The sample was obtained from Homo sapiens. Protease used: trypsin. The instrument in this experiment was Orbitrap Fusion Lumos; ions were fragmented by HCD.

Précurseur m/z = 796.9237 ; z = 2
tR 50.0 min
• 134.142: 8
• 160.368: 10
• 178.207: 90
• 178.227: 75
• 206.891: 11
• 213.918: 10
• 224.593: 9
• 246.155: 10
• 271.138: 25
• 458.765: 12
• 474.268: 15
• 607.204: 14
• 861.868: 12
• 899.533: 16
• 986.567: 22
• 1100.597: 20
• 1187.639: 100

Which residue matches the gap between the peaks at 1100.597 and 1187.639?
Taking the difference yields 87.042, in agreement with serine (S), residue mass 87.032.

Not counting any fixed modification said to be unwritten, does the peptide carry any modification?
Affirmative: a diglycine remnant of ubiquitin on K2.

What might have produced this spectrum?
YK[GG]SNSAQLLVEAR (99%)

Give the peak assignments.
mz,ion
246.155,y2
474.268,y4
899.533,y8
986.567,y9
1100.597,y10
1187.639,y11

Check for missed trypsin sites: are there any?
Missed sites: 0.